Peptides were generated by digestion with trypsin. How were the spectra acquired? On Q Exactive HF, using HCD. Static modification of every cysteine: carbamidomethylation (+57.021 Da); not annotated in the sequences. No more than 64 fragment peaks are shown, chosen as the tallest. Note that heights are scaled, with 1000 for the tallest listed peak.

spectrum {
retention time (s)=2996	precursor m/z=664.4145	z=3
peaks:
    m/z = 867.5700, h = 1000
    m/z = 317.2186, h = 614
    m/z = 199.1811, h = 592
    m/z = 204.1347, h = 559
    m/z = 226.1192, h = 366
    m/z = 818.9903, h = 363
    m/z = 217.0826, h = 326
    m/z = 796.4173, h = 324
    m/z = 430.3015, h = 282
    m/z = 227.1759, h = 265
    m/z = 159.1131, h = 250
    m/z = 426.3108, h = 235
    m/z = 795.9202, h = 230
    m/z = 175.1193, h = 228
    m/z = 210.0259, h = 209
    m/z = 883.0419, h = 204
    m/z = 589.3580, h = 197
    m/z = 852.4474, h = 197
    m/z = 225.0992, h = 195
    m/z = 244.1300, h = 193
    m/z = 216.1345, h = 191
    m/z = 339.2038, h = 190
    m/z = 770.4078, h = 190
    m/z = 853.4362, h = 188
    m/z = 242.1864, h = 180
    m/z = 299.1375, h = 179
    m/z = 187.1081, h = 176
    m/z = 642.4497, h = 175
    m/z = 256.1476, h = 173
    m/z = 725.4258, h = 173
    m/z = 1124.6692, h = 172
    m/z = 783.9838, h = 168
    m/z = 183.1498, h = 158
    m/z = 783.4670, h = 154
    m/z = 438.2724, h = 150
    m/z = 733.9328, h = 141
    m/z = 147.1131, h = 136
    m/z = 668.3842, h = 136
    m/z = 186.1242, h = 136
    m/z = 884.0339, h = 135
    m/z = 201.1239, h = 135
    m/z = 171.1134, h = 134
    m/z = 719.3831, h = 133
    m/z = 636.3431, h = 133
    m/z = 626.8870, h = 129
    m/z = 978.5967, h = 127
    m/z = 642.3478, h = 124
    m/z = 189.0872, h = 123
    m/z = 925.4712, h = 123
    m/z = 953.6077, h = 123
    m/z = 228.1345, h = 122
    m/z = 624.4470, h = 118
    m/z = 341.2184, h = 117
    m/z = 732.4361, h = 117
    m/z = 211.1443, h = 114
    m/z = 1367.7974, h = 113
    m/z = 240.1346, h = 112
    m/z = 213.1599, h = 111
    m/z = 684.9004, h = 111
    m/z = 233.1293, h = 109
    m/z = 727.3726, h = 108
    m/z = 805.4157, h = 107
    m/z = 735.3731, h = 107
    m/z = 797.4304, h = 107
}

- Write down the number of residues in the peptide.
  18 residues in total.

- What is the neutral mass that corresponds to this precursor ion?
  That works out to 1990.222 Da: (m/z − 1.00728) × 3.

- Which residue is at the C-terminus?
  K (lysine).

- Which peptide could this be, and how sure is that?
  1. LLKAVVDKEQPQLVILGK 0.99

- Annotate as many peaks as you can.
  147.1131 = y1 | 159.1131 = y3(2+) | 171.1134 = internal-AV | 186.1242 = y2-18 | 187.1081 = y2-17 | 199.1811 = a2 | 204.1347 = y2 | 213.1599 = internal-LV | 216.1345 = internal-DK-28 | 226.1192 = internal-QP | 227.1759 = b2 | 242.1864 = internal-LK | 244.1300 = internal-DK | 317.2186 = y3 | 339.2038 = internal-PQL | 341.2184 = internal-QLV | 426.3108 = b4 | 430.3015 = y4 | 438.2724 = internal-PQLV | 624.4470 = b6 | 626.8870 = y11(2+) | 642.4497 = y6 | 725.4258 = y13-17(2+) | 733.9328 = y13(2+) | 783.4670 = y14(2+) | 818.9903 = y15(2+) | 867.5700 = b8 | 883.0419 = y16(2+) | 978.5967 = b9-18 | 1124.6692 = b10 | 1367.7974 = y12

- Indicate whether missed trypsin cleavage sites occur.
  2 (after K3 and K8).

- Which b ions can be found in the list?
  b2, b4, b6, b8 and b10.

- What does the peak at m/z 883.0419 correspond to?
  m/z 883.0419 is assigned as y16(2+), that is, the last 16 residues (KAVVDKEQPQLVILGK), charge 2+.